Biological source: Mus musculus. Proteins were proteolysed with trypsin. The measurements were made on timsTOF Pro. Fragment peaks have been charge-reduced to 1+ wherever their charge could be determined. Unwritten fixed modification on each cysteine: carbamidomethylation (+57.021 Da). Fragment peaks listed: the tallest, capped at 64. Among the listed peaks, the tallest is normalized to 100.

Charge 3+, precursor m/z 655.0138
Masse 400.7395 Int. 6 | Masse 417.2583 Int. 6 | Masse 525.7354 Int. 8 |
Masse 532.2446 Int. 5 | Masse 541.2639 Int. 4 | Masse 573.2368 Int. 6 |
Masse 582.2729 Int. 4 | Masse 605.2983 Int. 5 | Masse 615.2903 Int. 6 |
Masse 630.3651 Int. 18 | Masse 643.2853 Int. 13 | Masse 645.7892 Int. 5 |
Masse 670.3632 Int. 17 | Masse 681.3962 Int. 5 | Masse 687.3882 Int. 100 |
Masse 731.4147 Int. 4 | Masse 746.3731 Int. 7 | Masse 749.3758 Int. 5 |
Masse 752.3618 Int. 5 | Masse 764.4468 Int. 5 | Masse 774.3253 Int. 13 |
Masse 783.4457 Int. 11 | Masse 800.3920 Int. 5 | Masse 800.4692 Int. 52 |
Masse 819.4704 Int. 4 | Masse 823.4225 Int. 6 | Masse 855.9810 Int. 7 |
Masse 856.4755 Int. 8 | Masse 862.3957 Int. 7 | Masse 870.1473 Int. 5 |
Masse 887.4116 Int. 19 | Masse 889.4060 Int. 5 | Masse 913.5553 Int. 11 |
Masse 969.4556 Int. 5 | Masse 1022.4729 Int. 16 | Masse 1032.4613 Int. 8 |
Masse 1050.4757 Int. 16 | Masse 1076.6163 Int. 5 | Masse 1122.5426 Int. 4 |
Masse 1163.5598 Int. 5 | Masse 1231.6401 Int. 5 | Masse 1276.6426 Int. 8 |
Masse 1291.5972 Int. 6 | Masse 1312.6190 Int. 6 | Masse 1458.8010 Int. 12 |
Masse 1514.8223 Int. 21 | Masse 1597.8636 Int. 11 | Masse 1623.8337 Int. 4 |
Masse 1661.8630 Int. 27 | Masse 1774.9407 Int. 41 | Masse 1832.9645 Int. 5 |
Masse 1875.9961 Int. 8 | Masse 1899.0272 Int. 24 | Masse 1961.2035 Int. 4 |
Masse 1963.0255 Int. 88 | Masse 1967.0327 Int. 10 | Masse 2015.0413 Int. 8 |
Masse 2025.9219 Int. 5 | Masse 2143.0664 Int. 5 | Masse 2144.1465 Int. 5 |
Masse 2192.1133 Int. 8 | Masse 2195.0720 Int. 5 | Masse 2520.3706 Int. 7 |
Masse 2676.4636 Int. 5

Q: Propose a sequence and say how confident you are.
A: {"STLM[Oxidation]GHMLYLLGNVNKR": 0.99}

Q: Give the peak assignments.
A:
m/z 417.26: y3
m/z 630.37: y5
m/z 687.39: y6
m/z 800.47: y7
m/z 400.74: y7²⁺
m/z 913.56: y8
m/z 1076.62: y9
m/z 1514.82: y13
m/z 1661.86: y14
m/z 1774.94: y15
m/z 1876.00: y16
m/z 643.29: b6
m/z 774.33: b7
m/z 887.41: b8
m/z 1050.48: b9
m/z 525.74: b9²⁺
m/z 1163.56: b10
m/z 582.27: b10²⁺
m/z 1276.64: b11
m/z 670.36: y6-NH3
m/z 783.45: y7-NH3
m/z 1597.86: y14-CH4SO
m/z 1032.46: b9-H2O
m/z 615.29: a6
m/z 1022.47: a9
m/z 1963.03: precursor

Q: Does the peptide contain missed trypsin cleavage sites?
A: Missed cleavages: 1; C-terminal to K16.